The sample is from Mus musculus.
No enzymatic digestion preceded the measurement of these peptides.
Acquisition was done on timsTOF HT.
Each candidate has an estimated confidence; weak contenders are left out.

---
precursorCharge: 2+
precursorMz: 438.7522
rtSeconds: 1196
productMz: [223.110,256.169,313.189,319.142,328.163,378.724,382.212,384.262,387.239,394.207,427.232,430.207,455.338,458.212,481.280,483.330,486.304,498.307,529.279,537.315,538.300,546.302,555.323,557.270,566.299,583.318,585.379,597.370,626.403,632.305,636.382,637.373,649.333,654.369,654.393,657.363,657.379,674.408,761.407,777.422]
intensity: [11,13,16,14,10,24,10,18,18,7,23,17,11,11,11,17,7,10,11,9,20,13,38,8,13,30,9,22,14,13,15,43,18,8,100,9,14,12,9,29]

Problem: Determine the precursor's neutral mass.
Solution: M = (m/z − 1.00728) × 2 = 875.490 Da.

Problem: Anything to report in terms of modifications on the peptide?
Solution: No modifications to list.

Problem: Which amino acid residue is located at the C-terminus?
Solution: G, that is, glycine.

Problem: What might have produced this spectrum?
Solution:
* VKVGVNGFG	99%

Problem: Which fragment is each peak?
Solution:
ion	m/z
y2	223.110
internal NGF	319.142
internal GVNG	328.163
b4	384.262
a5	455.338
b5	483.330
b6	597.370
a7	626.403
y7-NH3	632.305
b7-H2O	636.382
b7-NH3	637.373
y7	649.333
b7	654.393
y8	777.422

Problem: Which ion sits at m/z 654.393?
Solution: The peak at m/z 654.393 is b7: the first 7 residues (VKVGVNG), charge 1+.

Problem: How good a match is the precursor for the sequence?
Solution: Theory gives m/z 438.7505; the error is then +3.8 ppm.

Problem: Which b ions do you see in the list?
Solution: b4, b5, b6 and b7.